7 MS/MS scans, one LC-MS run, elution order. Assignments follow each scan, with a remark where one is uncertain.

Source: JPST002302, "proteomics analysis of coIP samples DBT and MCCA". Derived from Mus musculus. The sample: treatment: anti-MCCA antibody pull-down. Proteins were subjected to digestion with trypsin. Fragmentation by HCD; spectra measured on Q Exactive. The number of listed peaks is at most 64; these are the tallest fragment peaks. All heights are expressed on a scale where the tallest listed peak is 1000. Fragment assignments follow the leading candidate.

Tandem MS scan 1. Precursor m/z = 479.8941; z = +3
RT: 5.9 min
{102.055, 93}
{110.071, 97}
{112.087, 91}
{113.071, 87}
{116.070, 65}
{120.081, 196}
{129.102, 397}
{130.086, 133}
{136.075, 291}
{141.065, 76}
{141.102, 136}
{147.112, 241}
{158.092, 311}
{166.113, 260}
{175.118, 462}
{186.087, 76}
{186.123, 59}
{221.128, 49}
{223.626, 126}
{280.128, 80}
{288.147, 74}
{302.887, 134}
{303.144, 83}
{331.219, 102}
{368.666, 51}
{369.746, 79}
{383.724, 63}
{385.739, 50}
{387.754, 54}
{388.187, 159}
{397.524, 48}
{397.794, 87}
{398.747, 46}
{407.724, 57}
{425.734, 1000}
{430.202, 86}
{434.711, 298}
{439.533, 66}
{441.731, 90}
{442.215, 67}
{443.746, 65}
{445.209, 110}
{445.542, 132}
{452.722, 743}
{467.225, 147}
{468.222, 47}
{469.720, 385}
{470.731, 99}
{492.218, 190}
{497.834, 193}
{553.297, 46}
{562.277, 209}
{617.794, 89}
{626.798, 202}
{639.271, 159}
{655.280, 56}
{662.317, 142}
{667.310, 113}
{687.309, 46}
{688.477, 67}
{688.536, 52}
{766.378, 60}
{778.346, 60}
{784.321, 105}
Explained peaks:
* 175.118 = y1
* 331.219 = y2
* 166.113 = y2(2+)
* 223.626 = y3(2+)
* 288.147 = y4(2+)
* 388.187 = y6(2+)
* 469.720 = y7(2+)
* 562.277 = y8(2+)
* 626.798 = y9(2+)
* 662.317 = y10(2+)
* 186.087 = b2
* 687.309 = y5-NH3
* 617.794 = y9-H2O(2+)
* 158.092 = a2
* 102.055 = imm E
* 112.087 = imm R-NH3
* 136.075 = imm Y
Proposed sequence: NAEK[+57.0215]YAEEDRR - moderate

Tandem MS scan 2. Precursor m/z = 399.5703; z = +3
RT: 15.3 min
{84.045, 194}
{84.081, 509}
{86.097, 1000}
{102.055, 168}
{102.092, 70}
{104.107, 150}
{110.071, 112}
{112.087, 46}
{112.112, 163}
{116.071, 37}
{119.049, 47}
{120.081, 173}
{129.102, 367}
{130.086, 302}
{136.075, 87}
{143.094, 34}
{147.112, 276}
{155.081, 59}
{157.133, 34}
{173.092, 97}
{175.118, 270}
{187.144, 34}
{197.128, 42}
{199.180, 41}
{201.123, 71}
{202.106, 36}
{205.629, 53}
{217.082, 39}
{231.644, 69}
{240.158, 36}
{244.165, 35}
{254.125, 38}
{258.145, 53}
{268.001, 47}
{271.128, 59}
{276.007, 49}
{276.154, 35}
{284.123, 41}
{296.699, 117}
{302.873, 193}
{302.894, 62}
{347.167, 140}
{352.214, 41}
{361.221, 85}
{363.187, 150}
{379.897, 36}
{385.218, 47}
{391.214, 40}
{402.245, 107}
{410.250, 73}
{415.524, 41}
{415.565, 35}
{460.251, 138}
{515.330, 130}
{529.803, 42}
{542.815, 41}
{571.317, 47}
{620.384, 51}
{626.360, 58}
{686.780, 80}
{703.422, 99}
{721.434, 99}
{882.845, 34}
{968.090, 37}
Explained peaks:
* 147.112 = y1
* 276.154 = y2
* 363.187 = y3
* 410.250 = b3
* 205.629 = b3(2+)
* 620.384 = b5
* 721.434 = b6
* 361.221 = b6(2+)
* 129.102 = y1-H2O
* 130.086 = y1-NH3
* 258.145 = y2-H2O
* 173.092 = y3-H2O(2+)
* 703.422 = b6-H2O
* 352.214 = b6-H2O(2+)
* 112.112 = a1
* 84.045 = imm E-H2O
* 84.081 = imm K-NH3
* 86.097 = imm L/I
* 102.055 = imm E
* 112.087 = imm R-NH3
Proposed sequence: [+26.0157]-LNRPLTLSEK - moderate

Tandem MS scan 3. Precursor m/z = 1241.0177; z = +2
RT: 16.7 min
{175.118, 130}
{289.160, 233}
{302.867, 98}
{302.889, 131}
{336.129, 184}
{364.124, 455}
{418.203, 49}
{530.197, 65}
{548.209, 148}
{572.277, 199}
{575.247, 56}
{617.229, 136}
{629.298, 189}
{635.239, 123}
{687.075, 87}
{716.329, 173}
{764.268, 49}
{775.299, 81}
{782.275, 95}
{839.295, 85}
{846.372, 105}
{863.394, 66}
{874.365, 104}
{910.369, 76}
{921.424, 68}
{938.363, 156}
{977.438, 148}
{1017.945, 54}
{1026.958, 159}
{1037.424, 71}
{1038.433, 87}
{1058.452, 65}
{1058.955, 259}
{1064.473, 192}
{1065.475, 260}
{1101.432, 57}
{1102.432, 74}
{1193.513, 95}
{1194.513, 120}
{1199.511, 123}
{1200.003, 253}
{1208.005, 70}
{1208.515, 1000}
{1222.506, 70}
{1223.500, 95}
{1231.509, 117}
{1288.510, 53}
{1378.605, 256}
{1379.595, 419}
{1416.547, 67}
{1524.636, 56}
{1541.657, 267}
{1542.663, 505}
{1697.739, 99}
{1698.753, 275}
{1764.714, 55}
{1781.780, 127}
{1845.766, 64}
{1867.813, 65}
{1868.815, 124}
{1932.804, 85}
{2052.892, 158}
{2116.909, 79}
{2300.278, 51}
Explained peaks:
* 175.118 = y1
* 289.160 = y2
* 418.203 = y3
* 572.277 = y5
* 629.298 = y6
* 716.329 = y7
* 863.394 = y8
* 977.438 = y10
* 1064.473 = y11
* 1193.513 = y12
* 1378.605 = y14
* 1541.657 = y15
* 1697.739 = y17
* 1288.510 = b12
* 846.372 = y8-NH3
* 1524.636 = y15-NH3
* 364.124 = b3-H2O
* 548.209 = b5-H2O
* 635.239 = b6-H2O
* 1194.513 = y12 iso1
Proposed sequence: Q[+0.9840]DHPSSMGVYGQESGGFSGPGENR - strong or QDHPSSMGVYGQESGGFSGPGENR selected as M+1 - very weak
Precursor error: -3.6 ppm

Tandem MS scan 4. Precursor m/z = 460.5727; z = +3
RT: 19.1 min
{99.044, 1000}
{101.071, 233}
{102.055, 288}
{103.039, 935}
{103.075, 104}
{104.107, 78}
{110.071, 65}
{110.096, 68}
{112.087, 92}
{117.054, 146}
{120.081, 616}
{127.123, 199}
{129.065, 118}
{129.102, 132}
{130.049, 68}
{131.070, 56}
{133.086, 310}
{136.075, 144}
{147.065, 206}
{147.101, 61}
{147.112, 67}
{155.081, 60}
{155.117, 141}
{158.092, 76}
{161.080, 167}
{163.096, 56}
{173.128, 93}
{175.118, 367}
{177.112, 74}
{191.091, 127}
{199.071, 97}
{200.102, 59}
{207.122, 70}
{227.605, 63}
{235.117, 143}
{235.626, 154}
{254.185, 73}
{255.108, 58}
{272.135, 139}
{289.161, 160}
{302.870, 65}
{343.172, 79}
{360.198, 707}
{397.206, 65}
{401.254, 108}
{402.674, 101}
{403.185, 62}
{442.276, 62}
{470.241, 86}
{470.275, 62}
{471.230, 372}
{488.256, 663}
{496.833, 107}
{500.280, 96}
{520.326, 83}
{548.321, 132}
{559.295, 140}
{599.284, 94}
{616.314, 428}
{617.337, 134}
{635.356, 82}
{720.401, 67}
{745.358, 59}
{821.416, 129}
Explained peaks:
* 175.118 = y1
* 289.161 = y2
* 360.198 = y3
* 488.256 = y4
* 559.295 = y5
* 616.314 = y6
* 745.358 = y7
* 155.117 = b1
* 254.185 = b2
* 401.254 = b3
* 548.321 = b4
* 635.356 = b5
* 821.416 = b7
* 158.092 = y1-NH3
* 272.135 = y2-NH3
* 343.172 = y3-NH3
* 471.230 = y4-NH3
* 599.284 = y6-NH3
* 617.337 = b5-H2O
* 127.123 = a1
* 520.326 = a4
* 129.065 = internal GA
* 200.102 = internal AQ
* 101.071 = imm Q
* 102.055 = imm E
* 112.087 = imm R-NH3
* 120.081 = imm F
Proposed sequence: [+26.0157]-KVFFSEGAQANR - strong
Precursor error: -2.2 ppm | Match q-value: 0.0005

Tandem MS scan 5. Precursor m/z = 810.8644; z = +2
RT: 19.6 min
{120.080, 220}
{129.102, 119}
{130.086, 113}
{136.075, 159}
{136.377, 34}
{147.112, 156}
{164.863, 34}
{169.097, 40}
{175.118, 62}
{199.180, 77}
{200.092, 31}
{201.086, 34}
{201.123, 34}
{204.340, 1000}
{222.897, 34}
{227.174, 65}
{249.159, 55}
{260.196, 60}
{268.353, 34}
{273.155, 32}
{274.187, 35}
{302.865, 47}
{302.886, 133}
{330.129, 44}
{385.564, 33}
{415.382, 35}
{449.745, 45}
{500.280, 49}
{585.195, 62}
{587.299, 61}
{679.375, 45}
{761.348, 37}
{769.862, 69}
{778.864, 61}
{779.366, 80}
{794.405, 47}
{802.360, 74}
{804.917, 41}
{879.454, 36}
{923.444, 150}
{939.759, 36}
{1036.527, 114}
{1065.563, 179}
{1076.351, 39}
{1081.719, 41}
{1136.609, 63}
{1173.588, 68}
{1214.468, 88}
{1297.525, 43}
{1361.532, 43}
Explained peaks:
* 147.112 = y1
* 260.196 = y2
* 679.375 = y6
* 794.405 = y7
* 923.444 = y8
* 1036.527 = y9
* 1173.588 = y10
* 587.299 = y10(2+)
* 585.195 = b4
* 1214.468 = b10
* 1361.532 = b11
* 129.102 = y1-H2O
* 130.086 = y1-NH3
* 1297.525 = b11-CH4SO
* 778.864 = precursor-CH4SO(2+)
* 120.080 = imm F
* 779.366 = precursor-CH4SO(2+) iso1
Proposed sequence: [+42.0106]-EEM[+15.9949]HLEDSANFIK - strong
Precursor error: +0.3 ppm | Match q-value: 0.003

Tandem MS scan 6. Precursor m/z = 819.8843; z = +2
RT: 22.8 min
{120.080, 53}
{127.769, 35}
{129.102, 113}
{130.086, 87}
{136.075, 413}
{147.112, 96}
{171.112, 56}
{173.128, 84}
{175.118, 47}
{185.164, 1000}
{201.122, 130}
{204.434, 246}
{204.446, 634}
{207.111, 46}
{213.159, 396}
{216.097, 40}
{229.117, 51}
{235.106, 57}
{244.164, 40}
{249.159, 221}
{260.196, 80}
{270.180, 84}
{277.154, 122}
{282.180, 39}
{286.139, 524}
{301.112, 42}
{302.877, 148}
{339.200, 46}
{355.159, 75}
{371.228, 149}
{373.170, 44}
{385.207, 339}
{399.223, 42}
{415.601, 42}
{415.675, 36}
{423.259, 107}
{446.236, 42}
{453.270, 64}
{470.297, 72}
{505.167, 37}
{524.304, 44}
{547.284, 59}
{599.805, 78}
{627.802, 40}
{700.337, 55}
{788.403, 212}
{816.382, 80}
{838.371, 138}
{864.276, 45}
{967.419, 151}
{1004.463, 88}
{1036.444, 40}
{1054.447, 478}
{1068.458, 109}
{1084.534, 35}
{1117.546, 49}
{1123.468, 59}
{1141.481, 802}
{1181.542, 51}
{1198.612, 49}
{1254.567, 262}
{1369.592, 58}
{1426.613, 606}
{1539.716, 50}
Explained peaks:
* 147.112 = y1
* 260.196 = y2
* 423.259 = y3
* 524.304 = y4
* 838.371 = y7
* 967.419 = y8
* 1054.447 = y9
* 1141.481 = y10
* 1254.567 = y11
* 1369.592 = y12
* 1426.613 = y13
* 213.159 = b2
* 270.180 = b3
* 385.207 = b4
* 129.102 = y1-H2O
* 130.086 = y1-NH3
* 1036.444 = y9-H2O
* 1123.468 = y10-H2O
* 185.164 = a2
* 171.112 = internal LG
* 173.128 = internal LS-CO
* 201.122 = internal LS
* 229.117 = internal DL
* 249.159 = internal YL-CO
* 277.154 = internal YL
* 286.139 = internal LGD
* 373.170 = internal GDLS
* 399.223 = internal LGDL
* 136.075 = imm Y
Proposed sequence: VLGDLSSED[-18.0106]GC[+57.0215]TYLK - strong
Precursor error: -4.0 ppm | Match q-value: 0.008

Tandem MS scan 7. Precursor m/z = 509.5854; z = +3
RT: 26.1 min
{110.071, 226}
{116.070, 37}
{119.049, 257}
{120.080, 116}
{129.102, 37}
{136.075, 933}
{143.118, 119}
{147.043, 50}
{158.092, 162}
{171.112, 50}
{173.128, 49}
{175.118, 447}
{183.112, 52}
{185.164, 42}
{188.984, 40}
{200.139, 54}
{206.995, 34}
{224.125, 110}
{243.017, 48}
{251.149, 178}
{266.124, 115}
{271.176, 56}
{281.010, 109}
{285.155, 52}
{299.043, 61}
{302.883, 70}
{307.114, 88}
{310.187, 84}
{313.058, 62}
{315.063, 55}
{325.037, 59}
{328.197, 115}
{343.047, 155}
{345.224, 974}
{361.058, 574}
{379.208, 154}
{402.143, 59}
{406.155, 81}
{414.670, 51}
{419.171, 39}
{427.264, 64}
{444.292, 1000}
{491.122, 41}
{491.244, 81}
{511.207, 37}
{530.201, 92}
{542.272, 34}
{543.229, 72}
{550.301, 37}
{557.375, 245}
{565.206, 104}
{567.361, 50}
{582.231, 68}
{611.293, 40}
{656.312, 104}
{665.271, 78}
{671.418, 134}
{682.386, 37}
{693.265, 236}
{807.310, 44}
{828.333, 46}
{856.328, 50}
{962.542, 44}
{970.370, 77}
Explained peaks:
* 175.118 = y1
* 345.224 = y3
* 444.292 = y4
* 557.375 = y5
* 671.418 = y6
* 962.542 = y8
* 550.301 = y9(2+)
* 315.063 = b2
* 565.206 = b4
* 693.265 = b5
* 856.328 = b6
* 970.370 = b7
* 158.092 = y1-NH3
* 271.176 = y2-NH3
* 328.197 = y3-NH3
* 427.264 = y4-NH3
* 665.271 = a5
* 828.333 = a6
* 143.118 = internal GL-CO
* 171.112 = internal GL
* 251.149 = internal LH
* 266.124 = internal HQ
* 379.208 = internal LHQ
* 402.143 = internal C[+47.9847]LH
* 530.201 = internal C[+47.9847]LHQ
* 542.272 = internal LHQY
* 543.229 = internal HQYN
* 110.071 = imm H
* 136.075 = imm Y
Proposed sequence: YC[+47.9847]LHQYNIVGLR - strong
Precursor error: -0.2 ppm